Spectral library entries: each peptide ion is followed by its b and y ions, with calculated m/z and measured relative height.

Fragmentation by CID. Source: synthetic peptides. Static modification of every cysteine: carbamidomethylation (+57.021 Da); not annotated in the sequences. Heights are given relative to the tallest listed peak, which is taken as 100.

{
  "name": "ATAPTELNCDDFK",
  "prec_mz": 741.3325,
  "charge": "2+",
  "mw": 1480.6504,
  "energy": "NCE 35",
  "ions": [[1410.621, 1, "y12"], [1335.552, 1, "b12"], [1309.573, 2, "y11"], [1238.536, 13, "y10"], [1188.484, 3, "b11"], [1141.483, 2, "y9"], [1073.457, 1, "b10"], [1040.435, 4, "y8"], [958.430, 1, "b9"], [911.393, 9, "y7"], [798.399, 12, "b8"], [798.309, 12, "y6"], [705.814, 1, "y12²⁺"], [684.356, 6, "b7"], [684.266, 6, "y5"], [655.290, 30, "y11²⁺"], [619.772, 100, "y10²⁺"], [571.272, 3, "b6"], [571.245, 3, "y9²⁺"], [524.235, 2, "y4"], [520.721, 1, "y8²⁺"], [456.200, 1, "y7²⁺"], [442.230, 1, "b5"], [409.208, 1, "y3"], [341.182, 1, "b4"], [294.181, 4, "y2"], [244.129, 1, "b3"]]
}

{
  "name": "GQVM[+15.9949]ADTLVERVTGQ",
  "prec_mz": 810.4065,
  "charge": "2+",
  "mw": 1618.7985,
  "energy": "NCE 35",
  "ions": [[1473.737, 15, "b14"], [1434.726, 5, "y13"], [1416.715, 24, "b13"], [1335.657, 12, "y12"], [1315.667, 55, "b12"], [1216.599, 17, "b11"], [1188.622, 23, "y11"], [1117.585, 24, "y10"], [1060.498, 19, "b10"], [1002.558, 24, "y9"], [931.455, 25, "b9"], [901.510, 17, "y8"], [832.387, 20, "b8"], [788.426, 52, "y7"], [737.372, 49, "b14²⁺"], [719.303, 13, "b7"], [717.867, 28, "y13²⁺"], [708.861, 100, "b13²⁺"], [689.358, 56, "y6"], [668.332, 4, "y12²⁺"], [658.337, 9, "b12²⁺"], [618.255, 14, "b6"], [608.803, 6, "b11²⁺"], [594.815, 2, "y11²⁺"], [560.315, 35, "y5"], [559.296, 1, "y10²⁺"], [503.228, 11, "b5"], [451.259, 1, "y8²⁺"], [432.191, 7, "b4"], [404.214, 8, "y4"], [305.146, 14, "y3"], [285.156, 3, "b3"]]
}

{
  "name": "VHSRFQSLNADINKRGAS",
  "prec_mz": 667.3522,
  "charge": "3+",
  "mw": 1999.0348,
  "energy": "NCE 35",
  "ions": [[1368.702, 1, "b12"], [1255.618, 10, "b11"], [1245.655, 1, "y12"], [1158.623, 2, "y11"], [1140.591, 5, "b10"], [1069.554, 4, "b9"], [1045.538, 23, "y10"], [955.511, 13, "b8"], [950.990, 5, "y17²⁺"], [948.003, 52, "b17²⁺"], [931.496, 25, "y9"], [912.485, 1, "b16²⁺"], [882.461, 82, "y16²⁺"], [860.458, 30, "y8"], [842.427, 9, "b7"], [838.945, 5, "y15²⁺"], [755.395, 10, "b6"], [745.432, 25, "y7"], [741.876, 12, "b13²⁺"], [687.360, 1, "y13²⁺"], [684.855, 6, "b12²⁺"], [632.347, 89, "y6"], [628.313, 29, "b11²⁺"], [627.336, 14, "b5"], [623.331, 100, "y12²⁺"], [579.815, 15, "y11²⁺"], [570.799, 28, "b10²⁺"], [535.281, 39, "b9²⁺"], [523.273, 16, "y10²⁺"], [518.305, 13, "y5"], [480.268, 5, "b4"], [478.259, 15, "b8²⁺"], [466.251, 14, "y9²⁺"], [430.733, 6, "y8²⁺"], [421.717, 13, "b7²⁺"], [390.210, 8, "y4"], [378.201, 6, "b6²⁺"], [373.219, 20, "y7²⁺"], [324.167, 2, "b3"], [316.677, 3, "y6²⁺"], [314.172, 2, "b5²⁺"], [237.135, 14, "b2"], [234.108, 1, "y3"]]
}